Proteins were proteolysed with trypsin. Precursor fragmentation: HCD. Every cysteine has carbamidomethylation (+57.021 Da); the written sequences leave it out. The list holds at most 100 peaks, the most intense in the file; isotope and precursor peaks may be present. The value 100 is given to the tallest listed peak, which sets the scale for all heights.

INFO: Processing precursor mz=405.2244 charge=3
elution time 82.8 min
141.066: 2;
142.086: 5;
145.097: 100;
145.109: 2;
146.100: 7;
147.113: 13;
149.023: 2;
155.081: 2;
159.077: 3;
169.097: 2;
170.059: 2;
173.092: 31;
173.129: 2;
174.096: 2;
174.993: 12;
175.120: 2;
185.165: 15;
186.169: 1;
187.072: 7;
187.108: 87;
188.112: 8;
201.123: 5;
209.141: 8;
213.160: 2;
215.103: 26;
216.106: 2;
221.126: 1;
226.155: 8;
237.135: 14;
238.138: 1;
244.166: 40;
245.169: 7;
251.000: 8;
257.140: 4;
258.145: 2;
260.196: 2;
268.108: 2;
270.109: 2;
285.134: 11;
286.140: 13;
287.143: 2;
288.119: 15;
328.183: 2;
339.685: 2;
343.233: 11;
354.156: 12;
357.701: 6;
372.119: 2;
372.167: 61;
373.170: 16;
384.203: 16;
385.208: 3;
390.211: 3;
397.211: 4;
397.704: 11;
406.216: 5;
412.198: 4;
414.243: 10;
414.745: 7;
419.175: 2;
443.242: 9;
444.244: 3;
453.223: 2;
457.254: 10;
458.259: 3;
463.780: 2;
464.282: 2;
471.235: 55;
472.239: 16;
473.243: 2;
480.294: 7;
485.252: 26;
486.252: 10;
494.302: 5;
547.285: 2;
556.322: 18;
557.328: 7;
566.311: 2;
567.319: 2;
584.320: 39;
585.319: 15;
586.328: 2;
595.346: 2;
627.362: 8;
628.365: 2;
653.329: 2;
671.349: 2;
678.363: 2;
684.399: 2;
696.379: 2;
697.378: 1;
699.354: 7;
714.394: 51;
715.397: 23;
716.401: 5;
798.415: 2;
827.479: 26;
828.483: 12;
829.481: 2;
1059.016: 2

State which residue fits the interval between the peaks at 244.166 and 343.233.
The spacing of 99.067 matches valine (V), whose residue mass is 99.068.

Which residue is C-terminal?
The residue is lysine (K).

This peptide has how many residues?
Residues: 11.

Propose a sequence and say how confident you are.
1) TADVISFHVPK: 99%

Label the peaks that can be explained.
y1+ = 147.113, y2+ = 244.166, y3+ = 343.233, y4+ = 480.294, y5+ = 627.362, y6+ = 714.394, y6++ = 357.701, y7+ = 827.479, y7++ = 414.243, y8++ = 463.780, b2+ = 173.092, b3+ = 288.119, y2-H2O+ = 226.155, y6-H2O+ = 696.379, b2-H2O+ = 155.081, b3-H2O+ = 270.109, a2+ = 145.097, int ADV = 286.140, int SFH-H2O = 354.156, int SFH = 372.167, int FHV = 384.203, int SFHV = 471.235, int ISFH = 485.252, a2+ isotope = 146.100, b2+ isotope = 174.096, y2+ isotope = 245.169, int ADV isotope = 287.143, int SFH isotope = 373.170, int FHV isotope = 385.208, y7++ isotope = 414.745, y8++ isotope = 464.282, int SFHV isotope = 472.239, int SFHV 2nd isotope = 473.243, int ISFH isotope = 486.252, y5+ isotope = 628.365, y6-H2O+ isotope = 697.378, y6+ isotope = 715.397, y6+ 2nd isotope = 716.401, y7+ isotope = 828.483, y7+ 2nd isotope = 829.481

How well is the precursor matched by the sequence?
Calc. m/z 405.2240, error +0.9 ppm.

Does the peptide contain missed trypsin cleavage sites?
The peptide contains none.

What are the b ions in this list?
b2 and b3.

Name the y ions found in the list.
y1, y2, y3, y4, y5, y6, y7 and y8.